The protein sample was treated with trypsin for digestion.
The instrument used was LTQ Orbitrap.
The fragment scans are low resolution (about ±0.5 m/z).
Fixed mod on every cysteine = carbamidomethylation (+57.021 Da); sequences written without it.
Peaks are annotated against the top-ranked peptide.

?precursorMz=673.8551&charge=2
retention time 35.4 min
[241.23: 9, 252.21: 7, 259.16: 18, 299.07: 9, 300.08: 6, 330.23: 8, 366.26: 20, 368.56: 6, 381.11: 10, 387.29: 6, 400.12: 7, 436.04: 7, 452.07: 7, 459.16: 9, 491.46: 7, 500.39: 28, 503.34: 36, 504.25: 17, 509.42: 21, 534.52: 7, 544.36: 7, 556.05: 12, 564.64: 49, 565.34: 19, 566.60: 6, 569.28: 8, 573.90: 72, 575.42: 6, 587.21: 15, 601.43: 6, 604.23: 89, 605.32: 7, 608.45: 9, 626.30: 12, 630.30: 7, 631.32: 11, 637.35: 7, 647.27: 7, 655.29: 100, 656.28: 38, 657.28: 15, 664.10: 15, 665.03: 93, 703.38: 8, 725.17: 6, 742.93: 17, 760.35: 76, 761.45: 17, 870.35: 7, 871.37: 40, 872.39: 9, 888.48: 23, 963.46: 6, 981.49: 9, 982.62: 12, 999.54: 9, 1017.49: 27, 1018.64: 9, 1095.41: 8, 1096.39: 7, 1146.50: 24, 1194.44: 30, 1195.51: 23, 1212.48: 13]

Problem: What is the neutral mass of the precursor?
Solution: 1345.696 Da = 2 × (m/z − 1.00728).

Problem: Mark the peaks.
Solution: y2 at 252.21; b3 at 330.23; y3 at 366.26; b4 at 459.16; y9-H2O 2+ at 500.39; y4 at 503.34; y9 2+ at 509.42; b5-H2O at 569.28; y10 2+ at 573.90; b5 at 587.21; y5 at 604.23; y5 isotope at 605.32; b6-H2O at 626.30; y11 2+ at 630.30; p-H2O 2+ at 665.03; y6 at 703.38; b7-H2O at 725.17; y7 at 760.35; y7 isotope at 761.45; y8-H2O at 870.35; y8 at 888.48; b9-H2O at 963.46; b9 at 981.49; y9-H2O at 999.54; y9 at 1017.49; y9 isotope at 1018.64; b10 at 1095.41; y10 at 1146.50; b11 at 1194.44; b11 isotope at 1195.51

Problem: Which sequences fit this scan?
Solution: SLEEQGVTHNVK[Label:13C(6)], 0.99

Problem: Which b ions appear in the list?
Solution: b3, b4, b5, b9, b10 and b11.

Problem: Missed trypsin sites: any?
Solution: Missed cleavages: none.

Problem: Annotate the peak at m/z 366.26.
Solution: m/z 366.26 is y3: the last 3 residues (NVK), charge 1+.

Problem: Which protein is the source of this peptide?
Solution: NEDD8 ultimate buster 1 (Nub1, P54729), residues 142 to 153.